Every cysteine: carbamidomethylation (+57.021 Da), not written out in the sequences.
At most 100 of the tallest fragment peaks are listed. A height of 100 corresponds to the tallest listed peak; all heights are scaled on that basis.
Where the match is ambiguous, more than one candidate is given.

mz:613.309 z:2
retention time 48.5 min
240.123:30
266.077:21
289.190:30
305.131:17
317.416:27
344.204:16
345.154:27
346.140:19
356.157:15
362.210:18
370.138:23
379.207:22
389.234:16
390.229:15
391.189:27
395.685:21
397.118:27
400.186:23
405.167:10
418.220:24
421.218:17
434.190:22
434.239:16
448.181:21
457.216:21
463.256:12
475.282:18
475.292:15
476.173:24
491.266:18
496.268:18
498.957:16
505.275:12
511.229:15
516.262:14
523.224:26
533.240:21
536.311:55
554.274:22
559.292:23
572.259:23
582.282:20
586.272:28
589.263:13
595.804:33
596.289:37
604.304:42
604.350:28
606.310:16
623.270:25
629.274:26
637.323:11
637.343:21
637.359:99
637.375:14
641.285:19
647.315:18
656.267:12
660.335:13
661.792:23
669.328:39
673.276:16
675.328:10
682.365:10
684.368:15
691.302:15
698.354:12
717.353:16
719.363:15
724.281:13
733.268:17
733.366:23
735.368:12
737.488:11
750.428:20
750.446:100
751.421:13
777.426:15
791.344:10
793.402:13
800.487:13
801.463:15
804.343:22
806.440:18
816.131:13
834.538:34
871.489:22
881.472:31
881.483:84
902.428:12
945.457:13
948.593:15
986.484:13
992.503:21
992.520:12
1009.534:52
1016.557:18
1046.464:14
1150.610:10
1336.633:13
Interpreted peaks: 362.210 (int(ITF)) | 389.234 (y3) | 475.292 (int(ITFL)) | 476.173 (b4) | 496.268 (y8-H2O++) | 505.275 (y8++) | 536.311 (y4) | 589.263 (b5) | 604.304 (precursor-H2O++) | 637.359 (y5) | 673.276 (b6-NH3) | 750.446 (y6) | 881.483 (y7) | 992.520 (y8-NH3) | 1009.534 (y8)
Interpretation: DTQMITFLEK
Assignment confidence: high
Also possible: none
Formula: C54H88N12O18S | Explained intensity: 26% | Organism: Candidatus Lokiarchaeum

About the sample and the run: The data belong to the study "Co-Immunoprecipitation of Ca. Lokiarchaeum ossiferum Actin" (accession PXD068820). The sample was prepared from Candidatus Lokiarchaeum ossiferum. Conditions of this sample: material: formaldehyde-crosslinked cell lysate; treatment: anti-Lokiactin antibody pull-down; extract: immunoprecipitation, on-bead digest. For digestion, trypsin was used. Instrument for these spectra: timsTOF HT.